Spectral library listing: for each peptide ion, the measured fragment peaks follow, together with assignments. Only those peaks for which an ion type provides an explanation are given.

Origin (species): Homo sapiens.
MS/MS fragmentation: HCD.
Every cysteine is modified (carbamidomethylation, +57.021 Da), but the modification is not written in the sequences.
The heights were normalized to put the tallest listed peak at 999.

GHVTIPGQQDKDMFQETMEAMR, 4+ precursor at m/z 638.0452
120.081 -> I=999 F immonium
506.240 -> I=681 y4
490.278 -> I=662 b5-H2O
377.195 -> I=644 y3
738.326 -> I=532 y6
195.088 -> I=500 b2
508.288 -> I=473 b5
867.370 -> I=449 y7
175.119 -> I=332 y1
294.156 -> I=308 b3
395.204 -> I=291 b4
101.071 -> I=280 Q immonium
104.053 -> I=218 M immonium
704.339 -> I=174 b13++
230.114 -> I=160 int. QE-CO
110.072 -> I=147 H immonium
849.359 -> I=142 y7-H2O
102.055 -> I=139 E immonium
283.140 -> I=123 int. PGQ
201.123 -> I=110 int. VT
995.427 -> I=105 y8
978.402 -> I=101 y8-NH3
480.292 -> I=97 a5
205.101 -> I=96 int. TM-CO
187.144 -> I=94 int. TI-CO
777.873 -> I=94 b14++
526.225 -> I=81 int. PGQQD
258.109 -> I=79 int. QE
306.160 -> I=79 y2
233.096 -> I=75 int. TM
173.129 -> I=75 int. VT-CO
167.093 -> I=72 a2
488.226 -> I=68 y4-H2O
155.082 -> I=67 int. PG
215.139 -> I=62 int. TI
ID confidence: 99%